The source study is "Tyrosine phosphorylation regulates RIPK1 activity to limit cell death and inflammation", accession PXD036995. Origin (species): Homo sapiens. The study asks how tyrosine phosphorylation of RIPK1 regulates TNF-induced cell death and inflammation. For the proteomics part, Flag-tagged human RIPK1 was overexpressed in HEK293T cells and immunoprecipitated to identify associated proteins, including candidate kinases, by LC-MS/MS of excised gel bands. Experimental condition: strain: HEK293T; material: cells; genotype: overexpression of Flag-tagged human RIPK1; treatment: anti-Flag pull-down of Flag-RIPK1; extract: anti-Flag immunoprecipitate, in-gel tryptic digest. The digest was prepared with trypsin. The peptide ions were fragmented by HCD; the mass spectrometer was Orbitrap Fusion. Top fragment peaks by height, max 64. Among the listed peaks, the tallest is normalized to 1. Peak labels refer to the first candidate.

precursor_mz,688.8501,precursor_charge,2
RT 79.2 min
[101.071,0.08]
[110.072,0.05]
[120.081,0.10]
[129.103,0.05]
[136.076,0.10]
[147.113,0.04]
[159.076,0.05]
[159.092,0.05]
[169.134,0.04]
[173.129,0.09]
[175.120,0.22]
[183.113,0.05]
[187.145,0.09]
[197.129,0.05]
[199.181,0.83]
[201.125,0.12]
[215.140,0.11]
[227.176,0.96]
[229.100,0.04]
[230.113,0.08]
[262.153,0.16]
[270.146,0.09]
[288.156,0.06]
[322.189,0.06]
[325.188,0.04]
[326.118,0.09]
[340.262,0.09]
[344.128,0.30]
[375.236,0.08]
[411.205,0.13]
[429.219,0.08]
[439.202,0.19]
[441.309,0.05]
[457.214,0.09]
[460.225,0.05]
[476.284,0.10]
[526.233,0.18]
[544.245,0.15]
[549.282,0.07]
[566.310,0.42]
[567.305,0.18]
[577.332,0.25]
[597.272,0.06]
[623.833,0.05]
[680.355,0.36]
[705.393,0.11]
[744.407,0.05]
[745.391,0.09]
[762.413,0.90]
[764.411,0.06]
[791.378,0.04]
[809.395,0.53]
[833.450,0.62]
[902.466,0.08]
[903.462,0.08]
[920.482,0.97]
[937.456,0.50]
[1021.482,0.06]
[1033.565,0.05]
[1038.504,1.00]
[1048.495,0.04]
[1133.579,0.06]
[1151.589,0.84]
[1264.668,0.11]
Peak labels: Q immonium 101.071, y1 175.120, a2 229.100, y2 262.153, SLS-H2O internal 270.146, SLS internal 288.156, b3-H2O 326.118, b3 344.128, y3 375.236, a4 429.219, b4-H2O 439.202, b4 457.214, y4 476.284, b5-H2O 526.233, b5 544.245, y5 577.332, b6-H2O 597.272, y6 705.393, y7-H2O 744.407, y7-NH3 745.391, y7 762.413, y8 833.450, y9-H2O 902.466, y9-NH3 903.462, y9 920.482, y10 1033.565
Candidate: C(pyrocam)LSLSAGQTTLSR 70%
Precursor neutral mass: 1375.686 Da